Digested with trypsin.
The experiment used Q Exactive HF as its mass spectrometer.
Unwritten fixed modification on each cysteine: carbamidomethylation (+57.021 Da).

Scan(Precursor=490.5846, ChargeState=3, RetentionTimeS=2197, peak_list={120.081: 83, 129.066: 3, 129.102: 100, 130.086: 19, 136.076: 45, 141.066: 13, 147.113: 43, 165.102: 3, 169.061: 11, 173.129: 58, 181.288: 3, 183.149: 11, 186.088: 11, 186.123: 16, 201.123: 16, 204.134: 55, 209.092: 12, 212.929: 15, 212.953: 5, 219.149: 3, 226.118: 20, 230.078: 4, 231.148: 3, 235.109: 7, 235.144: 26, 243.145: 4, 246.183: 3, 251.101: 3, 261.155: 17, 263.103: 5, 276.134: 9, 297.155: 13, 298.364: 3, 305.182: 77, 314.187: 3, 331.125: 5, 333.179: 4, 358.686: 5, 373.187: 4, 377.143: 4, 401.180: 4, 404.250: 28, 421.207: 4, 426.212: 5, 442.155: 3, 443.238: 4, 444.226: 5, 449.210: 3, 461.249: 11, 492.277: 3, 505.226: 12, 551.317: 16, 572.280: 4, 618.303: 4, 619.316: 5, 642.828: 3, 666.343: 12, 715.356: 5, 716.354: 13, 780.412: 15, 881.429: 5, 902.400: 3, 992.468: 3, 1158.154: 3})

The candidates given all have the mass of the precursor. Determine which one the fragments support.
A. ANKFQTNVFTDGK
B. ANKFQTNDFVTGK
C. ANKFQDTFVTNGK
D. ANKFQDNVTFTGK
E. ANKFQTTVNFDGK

Option B.

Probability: 0.99
Fragment ions:
  120.08 imm. F
  129.10 y1-H2O
  130.09 y1-NH3
  147.11 y1
  169.06 b2-NH3
  173.13 internal VT-CO
  186.09 b2
  186.12 y2-H2O
  201.12 internal VT
  204.13 y2
  230.08 internal ND
  235.11 internal DF-CO
  243.15 internal NK
  263.10 internal DF
  276.13 internal FQ
  297.16 b3-NH3
  305.18 y3
  314.19 b3
  331.13 internal TND
  377.14 internal NDF
  404.25 y4
  443.24 b4-H2O
  444.23 b4-NH3
  461.25 b4
  551.32 y5
  572.28 b5-NH3
  642.83 y11 2+
  666.34 y6
  881.43 y8
  902.40 b8-NH3
  992.47 y9-NH3